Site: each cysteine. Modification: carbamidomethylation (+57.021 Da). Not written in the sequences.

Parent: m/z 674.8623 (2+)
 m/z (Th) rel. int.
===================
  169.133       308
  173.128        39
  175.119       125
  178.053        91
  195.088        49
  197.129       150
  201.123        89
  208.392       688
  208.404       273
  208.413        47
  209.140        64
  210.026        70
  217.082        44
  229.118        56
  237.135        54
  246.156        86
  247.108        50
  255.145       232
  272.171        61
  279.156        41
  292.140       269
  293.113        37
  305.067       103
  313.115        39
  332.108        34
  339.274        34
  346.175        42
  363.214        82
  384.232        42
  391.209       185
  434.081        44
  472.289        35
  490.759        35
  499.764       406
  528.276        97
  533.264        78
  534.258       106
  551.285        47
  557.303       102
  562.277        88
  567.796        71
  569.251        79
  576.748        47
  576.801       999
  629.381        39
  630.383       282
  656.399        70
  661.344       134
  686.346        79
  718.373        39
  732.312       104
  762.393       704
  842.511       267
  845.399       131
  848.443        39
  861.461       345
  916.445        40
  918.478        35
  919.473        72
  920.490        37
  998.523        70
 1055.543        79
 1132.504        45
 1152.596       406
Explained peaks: y1+ 175.119, y4+ 562.277, y5+ 661.344, y6+ 762.393, y7+ 861.461, y8+ 998.523, y8++ 499.764, y9+ 1055.543, y9++ 528.276, y10+ 1152.596, y10++ 576.801, b2+ 197.129, y8-H2O++ 490.759, y10-H2O++ 567.796, a2+ 169.133, internal VT-CO 173.128, internal GH 195.088, internal VT 201.123, internal HV-CO 209.140, internal HV 237.135, internal PGH 292.140, internal VPGH 391.209
Ranking:
1. PVPGHVTVNICR	very high
Molecular formula: C58H97N19O16S
Calculated mass: 1347.7081 Da
Precursor error: +1.4 ppm
Matched intensity: 55%
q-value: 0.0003
Protein match: Alpha-2-macroglobulin-P (A2m, Q6GQT1)
Species: Mus musculus
Precursor neutral mass: 1347.710 Da
Order not shown by the fragments: P1-V2, N9-C11

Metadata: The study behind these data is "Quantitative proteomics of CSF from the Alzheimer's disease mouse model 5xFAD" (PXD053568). The origin of the sample is Mus musculus. The sample: material: cerebrospinal fluid. Digestion: trypsin. MS2 spectra: HCD, acquired on Q Exactive HF.